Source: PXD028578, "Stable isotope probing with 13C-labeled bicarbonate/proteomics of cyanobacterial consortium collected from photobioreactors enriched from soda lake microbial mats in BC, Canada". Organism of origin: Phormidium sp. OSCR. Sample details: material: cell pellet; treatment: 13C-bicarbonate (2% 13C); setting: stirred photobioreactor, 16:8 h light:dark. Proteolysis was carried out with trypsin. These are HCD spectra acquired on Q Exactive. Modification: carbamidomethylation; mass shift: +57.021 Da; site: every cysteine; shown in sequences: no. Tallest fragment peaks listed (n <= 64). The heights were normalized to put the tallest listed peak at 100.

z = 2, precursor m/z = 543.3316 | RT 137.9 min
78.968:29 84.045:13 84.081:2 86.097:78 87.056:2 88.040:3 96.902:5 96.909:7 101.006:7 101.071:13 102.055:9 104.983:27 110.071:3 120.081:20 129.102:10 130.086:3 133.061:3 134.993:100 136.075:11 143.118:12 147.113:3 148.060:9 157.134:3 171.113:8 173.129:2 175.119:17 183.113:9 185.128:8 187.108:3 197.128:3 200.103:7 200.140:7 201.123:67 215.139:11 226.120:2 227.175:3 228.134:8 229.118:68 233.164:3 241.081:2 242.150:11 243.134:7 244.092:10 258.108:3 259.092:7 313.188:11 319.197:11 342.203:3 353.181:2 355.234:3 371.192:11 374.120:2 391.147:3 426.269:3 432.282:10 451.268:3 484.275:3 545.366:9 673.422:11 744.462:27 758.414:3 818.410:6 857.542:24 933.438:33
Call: VEIAQILTAK
Posterior probability: 99%
Mods: none
Formula: C49H88N12O15
Monoisotopic mass: 1084.6492 Da
Precursor error: -0.5 ppm
Backbone bonds with an ion: 7 of 9
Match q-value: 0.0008
Residues the ladder does not order: V1-E2, T8-A9
Ion assignments:
| m/z | ion |
|---|---|
| 147.113 | y1 |
| 319.197 | y3 |
| 432.282 | y4 |
| 545.366 | y5 |
| 673.422 | y6 |
| 744.462 | y7 |
| 857.542 | y8 |
| 229.118 | b2 |
| 342.203 | b3 |
| 129.102 | y1-18 |
| 130.086 | y1-17 |
| 200.140 | y2-18 |
| 201.123 | a2 |
| 313.188 | internal IAQ |
| 355.234 | internal QIL |
| 426.269 | internal IAQI |
| 84.045 | immonium E-18 |
| 84.081 | immonium K-17 |
| 86.097 | immonium L/I |
| 101.071 | immonium Q |
| 102.055 | immonium E |